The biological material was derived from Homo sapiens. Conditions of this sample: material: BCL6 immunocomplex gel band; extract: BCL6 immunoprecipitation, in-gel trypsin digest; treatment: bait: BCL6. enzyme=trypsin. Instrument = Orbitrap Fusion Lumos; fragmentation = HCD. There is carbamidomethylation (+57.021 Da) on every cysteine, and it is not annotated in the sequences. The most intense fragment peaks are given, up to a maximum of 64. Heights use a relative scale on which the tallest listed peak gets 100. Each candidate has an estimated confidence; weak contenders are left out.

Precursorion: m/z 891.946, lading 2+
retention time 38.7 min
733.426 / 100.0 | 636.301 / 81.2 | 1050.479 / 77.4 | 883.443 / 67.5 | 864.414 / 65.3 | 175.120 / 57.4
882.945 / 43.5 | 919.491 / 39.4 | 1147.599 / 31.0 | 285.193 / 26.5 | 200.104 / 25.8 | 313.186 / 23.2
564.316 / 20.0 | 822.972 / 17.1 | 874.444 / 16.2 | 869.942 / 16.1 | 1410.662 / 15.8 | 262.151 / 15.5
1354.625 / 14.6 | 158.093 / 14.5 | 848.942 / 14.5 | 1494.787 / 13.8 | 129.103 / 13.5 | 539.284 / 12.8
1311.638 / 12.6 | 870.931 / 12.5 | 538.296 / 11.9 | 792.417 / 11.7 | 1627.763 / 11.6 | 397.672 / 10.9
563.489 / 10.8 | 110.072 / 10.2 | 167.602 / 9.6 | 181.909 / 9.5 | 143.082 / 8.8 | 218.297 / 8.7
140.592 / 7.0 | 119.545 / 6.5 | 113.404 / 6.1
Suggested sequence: AAGLVSDLDADSGLTLSR + a sodium ion in place of a proton (+21.982 Da) (site open) - 40% or none of these - 60%
Peaks accounted for: 143.082 = b2, 158.093 = y1-NH3, 175.120 = y1, 200.104 = b3, 262.151 = y2, 285.193 = a4, 313.186 = b4, 636.301 = b7, 733.426 = y7, 864.414 = b9, 882.945 = prec-H2O++, 883.443 = prec-NH3++, 919.491 = y9, 1050.479 = b11, 1147.599 = y11, 1354.625 = y13-NH3